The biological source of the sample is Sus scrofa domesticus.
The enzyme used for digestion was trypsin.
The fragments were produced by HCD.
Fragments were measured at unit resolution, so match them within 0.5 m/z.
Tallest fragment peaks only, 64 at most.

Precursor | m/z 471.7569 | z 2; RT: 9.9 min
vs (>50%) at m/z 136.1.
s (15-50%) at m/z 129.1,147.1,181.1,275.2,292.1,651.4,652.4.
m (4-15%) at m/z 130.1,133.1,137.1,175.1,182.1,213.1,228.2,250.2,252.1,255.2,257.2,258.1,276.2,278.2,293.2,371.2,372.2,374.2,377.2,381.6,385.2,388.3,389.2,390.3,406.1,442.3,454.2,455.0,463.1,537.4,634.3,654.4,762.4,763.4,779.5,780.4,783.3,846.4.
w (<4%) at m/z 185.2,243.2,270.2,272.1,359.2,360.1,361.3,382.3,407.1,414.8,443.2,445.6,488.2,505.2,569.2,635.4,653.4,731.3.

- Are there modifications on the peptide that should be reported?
  Nope.

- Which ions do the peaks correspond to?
  651.4 = y5, 129.1 = y1-H2O, 275.2 = y2, 147.1 = y1, 292.1 = b2, 762.4 = y6-NH3, 779.5 = y6, 406.1 = b3, 374.2 = y3, 257.2 = y2-H2O, 389.2 = b3-NH3, 537.4 = y4, 388.3 = b3-H2O, 407.1 = b3 M+1, 569.2 = b4

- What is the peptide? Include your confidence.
  #1 YQNYVKK	99%

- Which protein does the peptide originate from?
  Neprilysin (A0A8D2ADQ3), residues 662 to 668; it is shared, with other genes numbering 5.